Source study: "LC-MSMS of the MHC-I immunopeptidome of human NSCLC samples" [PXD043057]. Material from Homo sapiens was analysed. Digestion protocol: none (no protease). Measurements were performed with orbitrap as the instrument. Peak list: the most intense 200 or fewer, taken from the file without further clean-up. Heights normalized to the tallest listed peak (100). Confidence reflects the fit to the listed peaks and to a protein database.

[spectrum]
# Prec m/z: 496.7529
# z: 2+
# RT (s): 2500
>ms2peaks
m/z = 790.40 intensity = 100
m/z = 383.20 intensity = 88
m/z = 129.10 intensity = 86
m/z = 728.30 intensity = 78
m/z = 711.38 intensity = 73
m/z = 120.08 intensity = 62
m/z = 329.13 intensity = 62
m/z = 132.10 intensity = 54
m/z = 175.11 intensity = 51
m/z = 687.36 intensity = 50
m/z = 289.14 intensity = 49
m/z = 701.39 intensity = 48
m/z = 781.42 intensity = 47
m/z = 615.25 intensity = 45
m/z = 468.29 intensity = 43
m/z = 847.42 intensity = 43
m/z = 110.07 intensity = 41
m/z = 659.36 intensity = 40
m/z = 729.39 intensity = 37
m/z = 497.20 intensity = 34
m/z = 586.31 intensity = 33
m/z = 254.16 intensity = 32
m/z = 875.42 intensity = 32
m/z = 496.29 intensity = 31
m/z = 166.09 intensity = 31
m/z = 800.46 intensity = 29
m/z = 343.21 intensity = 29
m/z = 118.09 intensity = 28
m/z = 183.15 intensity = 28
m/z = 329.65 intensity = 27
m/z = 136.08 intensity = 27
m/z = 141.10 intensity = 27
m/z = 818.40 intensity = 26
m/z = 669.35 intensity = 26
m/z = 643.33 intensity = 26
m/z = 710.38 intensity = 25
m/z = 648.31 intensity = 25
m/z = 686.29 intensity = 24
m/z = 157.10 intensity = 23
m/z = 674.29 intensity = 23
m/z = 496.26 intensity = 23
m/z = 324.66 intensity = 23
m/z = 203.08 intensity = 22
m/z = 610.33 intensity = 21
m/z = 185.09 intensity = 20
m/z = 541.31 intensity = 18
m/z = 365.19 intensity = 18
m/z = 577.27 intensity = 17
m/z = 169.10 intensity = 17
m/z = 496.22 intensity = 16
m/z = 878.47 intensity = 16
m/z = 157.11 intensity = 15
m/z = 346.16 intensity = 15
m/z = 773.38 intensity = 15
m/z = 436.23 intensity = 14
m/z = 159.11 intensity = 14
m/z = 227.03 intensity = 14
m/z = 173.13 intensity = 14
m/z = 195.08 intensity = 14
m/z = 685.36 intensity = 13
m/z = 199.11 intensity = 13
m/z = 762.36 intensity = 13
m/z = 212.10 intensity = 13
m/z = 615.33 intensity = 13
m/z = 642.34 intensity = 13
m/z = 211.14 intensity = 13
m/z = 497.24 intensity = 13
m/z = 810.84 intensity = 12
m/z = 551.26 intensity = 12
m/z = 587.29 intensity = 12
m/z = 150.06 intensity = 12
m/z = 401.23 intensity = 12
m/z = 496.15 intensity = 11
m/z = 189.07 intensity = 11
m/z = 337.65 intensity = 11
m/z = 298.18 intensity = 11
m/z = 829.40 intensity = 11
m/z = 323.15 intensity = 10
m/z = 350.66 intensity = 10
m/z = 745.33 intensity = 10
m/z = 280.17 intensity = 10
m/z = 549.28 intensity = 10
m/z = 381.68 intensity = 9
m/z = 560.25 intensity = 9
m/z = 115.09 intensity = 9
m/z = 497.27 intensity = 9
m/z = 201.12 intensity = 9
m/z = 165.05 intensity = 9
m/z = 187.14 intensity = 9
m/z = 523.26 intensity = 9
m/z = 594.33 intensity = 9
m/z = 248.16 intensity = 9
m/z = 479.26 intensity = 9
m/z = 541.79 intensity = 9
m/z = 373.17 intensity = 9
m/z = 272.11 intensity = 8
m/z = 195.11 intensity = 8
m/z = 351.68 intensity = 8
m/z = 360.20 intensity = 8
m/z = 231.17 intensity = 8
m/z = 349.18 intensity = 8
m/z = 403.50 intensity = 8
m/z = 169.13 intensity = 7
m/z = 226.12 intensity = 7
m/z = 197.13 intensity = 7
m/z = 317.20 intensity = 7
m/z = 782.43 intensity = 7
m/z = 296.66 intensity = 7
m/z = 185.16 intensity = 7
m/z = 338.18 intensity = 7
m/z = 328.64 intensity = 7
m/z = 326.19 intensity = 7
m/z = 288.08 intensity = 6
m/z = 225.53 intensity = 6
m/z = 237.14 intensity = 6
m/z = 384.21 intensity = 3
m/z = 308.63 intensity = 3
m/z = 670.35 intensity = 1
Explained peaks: 118.09 -> y(1) +V; 175.11 -> y(2) +G; 254.16 -> b(2) +RP; 401.23 -> b(3) +F; 586.31 -> b(5) +QG; 687.36 -> b(6) +T; 818.40 -> b(7) +M; 875.42 -> b(8) +G; 157.10 -> y(2)-H2O; 237.14 -> b(2)-NH3; 669.35 -> b(6)-H2O; 659.36 -> a(6); 790.40 -> a(7); 847.42 -> a(8); 120.08 -> Imm-F; 670.35 -> b(6)-H2O isotope
ID: RPFQGTMGV (very likely)
Modifications: none; Elemental formula: C43H69N13O12S; Error: +0.3 ppm; Bond coverage: 6 of 8; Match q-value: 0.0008; Protein's organism: Homo sapiens; Order not shown by the fragments: R1-P2, Q4-G5